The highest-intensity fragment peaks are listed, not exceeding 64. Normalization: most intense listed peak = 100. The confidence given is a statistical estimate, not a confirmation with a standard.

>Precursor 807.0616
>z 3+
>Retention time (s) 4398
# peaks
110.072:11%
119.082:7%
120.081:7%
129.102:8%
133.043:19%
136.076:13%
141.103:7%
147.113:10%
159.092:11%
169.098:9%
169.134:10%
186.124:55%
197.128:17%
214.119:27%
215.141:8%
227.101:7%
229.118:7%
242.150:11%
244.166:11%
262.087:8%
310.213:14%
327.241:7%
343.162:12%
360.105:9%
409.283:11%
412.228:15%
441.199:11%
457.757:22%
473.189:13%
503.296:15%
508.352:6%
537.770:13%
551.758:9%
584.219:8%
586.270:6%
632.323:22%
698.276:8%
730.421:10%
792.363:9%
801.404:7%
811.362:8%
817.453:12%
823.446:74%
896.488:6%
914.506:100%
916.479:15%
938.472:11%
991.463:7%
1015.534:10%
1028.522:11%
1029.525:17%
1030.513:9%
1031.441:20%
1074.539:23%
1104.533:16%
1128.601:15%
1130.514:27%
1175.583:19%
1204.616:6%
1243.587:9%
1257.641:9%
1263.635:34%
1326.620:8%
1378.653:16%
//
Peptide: NVELDDELLDPEVDPPHTFPK [90%]
Mods: none
Calculated monoisotopic mass: 2418.1591 Da
Precursor error: +1.6 ppm
Share of listed intensity explained: 36%
Bonds covered: 8 of 20
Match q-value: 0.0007
From protein: H(+)/Cl(-) exchange transporter 7 (Clcn7, O70496)
Location: 59-79
Peptide ends: one end was not made by the enzyme
Stretches of unproven order: N1-V2, L4-L9, P11-V13, P15-F19
Peak labels: 147.113 is y1+, 244.166 is y2+, 823.446 is y7+, 412.228 is y7++, 938.472 is y8+, 1263.635 is y11+, 632.323 is y11++, 1378.653 is y12+, 214.119 is b2+, 343.162 is b3+, 129.102 is y1-H2O+, 186.124 is a2+, 360.105 is int. DDE, 441.199 is int. DPEV, 473.189 is int. ELDD, 110.072 is imm(H), 120.081 is imm(F)

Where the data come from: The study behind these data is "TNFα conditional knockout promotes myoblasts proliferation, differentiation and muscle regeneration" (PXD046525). In terms of species, the sample is from Mus musculus. Sample details: material: primary myoblasts; genotype: floxed control (Tnf flox); time: 2 days differentiation; extract: cytoplasmic protein fraction. Digested with trypsin. Acquisition: HCD on Orbitrap Exploris 480.